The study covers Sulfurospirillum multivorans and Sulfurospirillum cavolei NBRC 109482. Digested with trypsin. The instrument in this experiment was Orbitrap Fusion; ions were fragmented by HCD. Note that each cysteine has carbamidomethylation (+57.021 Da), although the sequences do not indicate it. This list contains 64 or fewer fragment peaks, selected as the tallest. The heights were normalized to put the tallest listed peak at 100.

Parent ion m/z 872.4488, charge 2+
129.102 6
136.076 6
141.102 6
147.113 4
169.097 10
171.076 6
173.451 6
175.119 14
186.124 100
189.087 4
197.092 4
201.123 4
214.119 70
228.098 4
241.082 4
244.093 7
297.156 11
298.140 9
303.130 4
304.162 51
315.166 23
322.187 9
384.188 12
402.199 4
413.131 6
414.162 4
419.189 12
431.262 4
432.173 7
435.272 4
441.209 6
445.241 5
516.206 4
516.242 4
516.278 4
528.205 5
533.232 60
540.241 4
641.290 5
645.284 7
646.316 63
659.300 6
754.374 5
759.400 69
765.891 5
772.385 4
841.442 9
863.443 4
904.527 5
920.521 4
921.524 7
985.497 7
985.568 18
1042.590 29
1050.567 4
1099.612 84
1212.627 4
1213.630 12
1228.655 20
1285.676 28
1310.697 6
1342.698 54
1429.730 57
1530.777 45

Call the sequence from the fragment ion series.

With a charge of 2+, the precursor at m/z 872.4488 amounts to 1742.883 Da as a neutral molecule.

Starting from water plus a proton (19.018), the y series reads from the C-terminus:
y1 175.119: +156.101 = R
y2 304.162: +129.043 = E
y3 419.189: +115.027 = D
y4 533.232: +114.043 = N
y5 646.316: +113.084 = L/I
y6 759.400: +113.084 = L/I
y8 985.568: +226.168 = a gap consistent with L/I + L/I
y9 1042.590: +57.022 = G
y10 1099.612: +57.022 = G
y11 1228.655: +129.043 = E
y12 1285.676: +57.021 = G
y13 1342.698: +57.022 = G
y14 1429.730: +87.032 = S
y15 1530.777: +101.047 = T
From the last y ion to the whole peptide (MH+): 213.11 = possibly G + R, or N + V

b ladder, starting at 1.007 for a proton, read from the N-terminus:
b2 214.119: +213.112 = possibly G + R, or N + V
b3 315.166: +101.047 = T
b4 402.199: +87.033 = S
b 516.242: +114.043 = a gap consistent with N, or G + G
b 645.284: +129.042 = E
b 985.497: +340.213 = an unresolved gap

Partial sequence: {213.112}TSGGEGG{226.168}LLNDER. Any L could be I.

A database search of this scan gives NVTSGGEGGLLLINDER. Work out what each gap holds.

- NV: calculated 213.111, observed 213.112
- LL: calculated 226.168, observed 226.168
The peptide's calculated mass is 1742.880 Da.

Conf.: 0.99
Fragment matches: y1 = 175.119, y2 = 304.162, y3 = 419.189, y4 = 533.232, y5 = 646.316, y6 = 759.400, y8 = 985.568, y9 = 1042.590, y10 = 1099.612, y11 = 1228.655, y12 = 1285.676, y13 = 1342.698, y14 = 1429.730, y15 = 1530.777, y15^2+ = 765.891, b2 = 214.119, b3 = 315.166, b4 = 402.199, b6 = 516.242, b7 = 645.284, b11 = 985.497, y4-NH3 = 516.206, b2-NH3 = 197.092, b3-H2O = 297.156, b3-NH3 = 298.140, b4-H2O = 384.188, b5-H2O = 441.209, a2 = 186.124, p-H2O^2+ = 863.443, TS-H2O internal = 171.076, TS internal = 189.087, VT internal = 201.123, GGE internal = 244.093, TSGG internal = 303.130
Likely co-fragmented peptide: IAHILENIPLDAPSNK (2+), giving y1 = 147.113, b3 = 322.187, b4 = 435.272, y4 = 445.241, y5 = 516.278, y8 = 841.442, b8 = 904.527, y12 = 1310.697